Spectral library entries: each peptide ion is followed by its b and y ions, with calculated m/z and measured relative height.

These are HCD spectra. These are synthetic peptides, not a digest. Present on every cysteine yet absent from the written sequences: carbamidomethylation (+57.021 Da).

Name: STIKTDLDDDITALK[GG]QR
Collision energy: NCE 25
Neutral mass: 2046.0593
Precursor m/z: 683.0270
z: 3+
175.119 8.0 = y1
189.087 7.0 = b2
303.178 20.0 = y2
329.703 8.0 = y4(2+)
365.222 9.0 = y5(2+)
415.746 28.0 = y6(2+)
437.729 3.0 = b8(2+)
472.288 3.0 = y7(2+)
495.243 3.0 = b9(2+)
529.801 2.0 = y8(2+)
545.315 43.0 = y3
552.756 22.0 = b10(2+)
587.315 2.0 = y9(2+)
609.298 9.0 = b11(2+)
646.341 5.0 = b6
658.399 52.0 = y4
659.822 29.0 = b12(2+)
695.341 4.0 = b13(2+)
729.437 61.0 = y5
759.425 11.0 = b7
809.408 5.0 = y13(2+)
830.484 100.0 = y6
872.952 5.0 = b15(2+)
873.455 8.0 = y14(2+)
874.452 10.0 = b8
943.568 5.0 = y7
989.479 7.0 = b9
1104.505 86.0 = b10
1217.590 14.0 = b11
1389.674 2.0 = b13

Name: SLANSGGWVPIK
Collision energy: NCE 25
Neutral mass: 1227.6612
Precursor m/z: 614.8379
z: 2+
147.113 13.0 = y1
201.123 73.0 = b2
260.197 3.0 = y2
272.160 24.0 = b3
357.250 100.0 = y3
386.203 8.0 = b4
422.240 1.0 = y8(2+)
456.318 13.0 = y4
473.235 8.0 = b5
479.261 3.0 = y9(2+)
514.780 9.0 = y10(2+)
571.322 2.0 = y11(2+)
642.397 4.0 = y5
699.419 8.0 = y6
756.440 26.0 = y7
773.358 2.0 = b8
843.472 26.0 = y8
872.426 7.0 = b9
957.515 28.0 = y9
1028.552 38.0 = y10

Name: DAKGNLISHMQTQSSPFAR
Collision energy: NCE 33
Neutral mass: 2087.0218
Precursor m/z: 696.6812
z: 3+
175.119 32.0 = y1
187.071 14.0 = b2
246.156 5.0 = y2
315.166 4.0 = b3
372.188 12.0 = b4
400.219 3.0 = b8(2+)
468.749 26.0 = b9(2+)
486.231 4.0 = b5
490.277 43.0 = y4
534.269 12.0 = b10(2+)
576.777 4.0 = y10(2+)
577.309 33.0 = y5
598.298 10.0 = b11(2+)
599.315 13.0 = b6
645.306 31.0 = y11(2+)
664.341 70.0 = y6
688.822 25.0 = y12(2+)
712.399 7.0 = b7
745.364 17.0 = y13(2+)
792.400 50.0 = y7
799.431 13.0 = b8
801.906 14.0 = y14(2+)
858.928 16.0 = y15(2+)
887.439 96.0 = y16(2+)
893.448 100.0 = y8
936.490 15.0 = b9
951.486 17.0 = y17(2+)
1021.506 78.0 = y9
1067.530 4.0 = b10
1152.547 49.0 = y10
1289.606 16.0 = y11
1376.638 25.0 = y12

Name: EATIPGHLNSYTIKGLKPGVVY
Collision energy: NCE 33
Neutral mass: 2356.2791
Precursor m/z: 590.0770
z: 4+
182.081 38.0 = y1
201.087 11.0 = b2
281.150 22.0 = y2
302.135 6.0 = b3
480.797 12.0 = y9(2+)
534.292 25.0 = y5
537.340 2.0 = y10(2+)
587.863 2.0 = y11(2+)
597.005 23.0 = y16(3+)
616.012 11.0 = y17(3+)
648.363 100.0 = y18(3+)
662.387 6.0 = y6
686.058 2.0 = y19(3+)
712.911 2.0 = y13(2+)
769.932 7.0 = y14(2+)
775.471 3.0 = y7
826.475 9.0 = y15(2+)
832.493 38.0 = y8
895.004 3.0 = y16(2+)
923.515 4.0 = y17(2+)
960.588 12.0 = y9
972.041 9.0 = y18(2+)
1073.672 2.0 = y10
1174.719 1.0 = y11